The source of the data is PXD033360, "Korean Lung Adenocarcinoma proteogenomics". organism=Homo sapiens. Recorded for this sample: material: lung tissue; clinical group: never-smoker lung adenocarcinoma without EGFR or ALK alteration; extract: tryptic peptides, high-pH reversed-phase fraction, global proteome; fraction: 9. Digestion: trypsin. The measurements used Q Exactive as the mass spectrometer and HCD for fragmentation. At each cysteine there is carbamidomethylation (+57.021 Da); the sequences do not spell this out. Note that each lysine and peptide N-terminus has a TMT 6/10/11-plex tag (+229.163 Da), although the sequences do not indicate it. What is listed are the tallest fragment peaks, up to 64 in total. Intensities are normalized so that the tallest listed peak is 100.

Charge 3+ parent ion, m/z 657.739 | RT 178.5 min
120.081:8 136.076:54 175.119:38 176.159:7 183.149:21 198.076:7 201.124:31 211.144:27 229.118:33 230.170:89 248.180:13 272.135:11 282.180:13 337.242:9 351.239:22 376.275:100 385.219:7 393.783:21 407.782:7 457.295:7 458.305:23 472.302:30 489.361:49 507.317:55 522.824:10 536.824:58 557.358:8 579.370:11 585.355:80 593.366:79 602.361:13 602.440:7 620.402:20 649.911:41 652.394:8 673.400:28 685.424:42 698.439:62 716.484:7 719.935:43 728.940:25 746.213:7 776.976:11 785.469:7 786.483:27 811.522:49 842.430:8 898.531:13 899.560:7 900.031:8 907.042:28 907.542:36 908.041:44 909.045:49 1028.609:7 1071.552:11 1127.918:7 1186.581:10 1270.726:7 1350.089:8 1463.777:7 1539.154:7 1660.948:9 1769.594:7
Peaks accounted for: y1 +R at 175.119; y5 at 602.361; y6 +A at 673.400; y7 +L at 786.483; y8 +L at 899.560; y9 +E at 1028.609; y11 +IE at 1270.726; b2++ +NK at 351.239; b3++ +I at 407.782; b4++ +E at 472.302; b5++ +E at 536.824; b6++ +L at 593.366; b7++ +L at 649.911; b8++ +A at 685.424; b9++ +S at 728.940; y2-NH3 at 272.135; y3-NH3 at 385.219; b9-H2O++ at 719.935; b10-NH3++ at 776.976; tag ion at 230.170
Candidates, best first:
1) NKIEELLASLLNR, probability 99%
Modifications: only the fixed ones
Calculated mass: 1970.1930 Da
Cleavages seen: 9 of 12
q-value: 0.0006
From protein: DNA polymerase iota (POLI, Q9UNA4)
Residues: 344-356
Observed mass: 1970.195 Da
Another precursor seems to contribute: VAGQLLPLAYNLLK/3 at m/z 657.75, with y1 at 376.275; b3 at 457.295; y2 at 489.361; b4 at 585.355; y3 at 602.440; b5 at 698.439; y4 at 716.484; b6 at 811.522